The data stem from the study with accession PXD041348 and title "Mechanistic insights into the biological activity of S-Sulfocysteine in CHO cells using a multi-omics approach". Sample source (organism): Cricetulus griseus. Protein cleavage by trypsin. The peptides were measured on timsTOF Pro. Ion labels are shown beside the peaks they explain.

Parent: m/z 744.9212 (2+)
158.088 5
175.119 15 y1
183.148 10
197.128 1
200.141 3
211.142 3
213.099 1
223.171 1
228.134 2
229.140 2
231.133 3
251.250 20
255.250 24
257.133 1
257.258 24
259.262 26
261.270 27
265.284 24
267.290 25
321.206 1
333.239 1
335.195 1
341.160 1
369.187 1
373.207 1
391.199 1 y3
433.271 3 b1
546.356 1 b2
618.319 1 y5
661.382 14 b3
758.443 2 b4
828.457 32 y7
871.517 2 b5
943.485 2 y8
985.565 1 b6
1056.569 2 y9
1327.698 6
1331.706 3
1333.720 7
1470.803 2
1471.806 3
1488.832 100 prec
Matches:
- (+304.21)-QLDPINLTDR, 0.99
PTMs: a TMTpro tag on the N-terminus
Formula: C58[13C]7H110N16[15N]2O21
Calculated monoisotopic mass: 1487.8268 Da
Mass error: +0.7 ppm
Matched intensity: 43%
Cleavages seen: 8 of 9
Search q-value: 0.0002